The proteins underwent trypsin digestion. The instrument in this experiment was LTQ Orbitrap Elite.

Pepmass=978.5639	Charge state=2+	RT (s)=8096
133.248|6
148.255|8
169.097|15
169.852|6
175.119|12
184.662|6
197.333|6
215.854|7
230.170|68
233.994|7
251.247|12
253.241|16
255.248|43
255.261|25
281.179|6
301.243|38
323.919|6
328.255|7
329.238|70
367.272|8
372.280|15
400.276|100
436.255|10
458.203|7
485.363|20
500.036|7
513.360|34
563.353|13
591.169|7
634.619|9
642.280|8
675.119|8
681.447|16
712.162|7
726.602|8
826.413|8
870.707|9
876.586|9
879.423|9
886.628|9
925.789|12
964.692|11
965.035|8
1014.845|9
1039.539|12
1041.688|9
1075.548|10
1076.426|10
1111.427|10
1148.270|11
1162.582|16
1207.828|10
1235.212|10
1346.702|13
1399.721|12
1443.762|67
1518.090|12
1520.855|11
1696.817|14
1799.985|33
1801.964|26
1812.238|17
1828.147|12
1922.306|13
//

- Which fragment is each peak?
  175.119 y1 +R; 1075.548 y10; 1162.582 y11 +S; 1346.702 y13 +AL; 1443.762 y14 +P; 329.238 b1 +[TMT6plex]-V; 400.276 b2 +A; 513.360 b3 +L; 681.447 b5 +PA; 301.243 a1; 372.280 a2; 485.363 a3; 458.203 internal-PTMQ; 230.170 tag ion

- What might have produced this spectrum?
  [TMT6plex]-VALPALSPTMQTGTIAR (high, 99%)

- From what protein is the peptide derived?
  Acetyltransferase component of pyruvate dehydrogenase complex (A0A3Q2CYJ8), residues 81 to 97.

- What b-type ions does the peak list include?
  b1, b2, b3 and b5.

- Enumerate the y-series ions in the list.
  y1, y10, y11, y13 and y14.

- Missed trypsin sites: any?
  Missed sites: 0.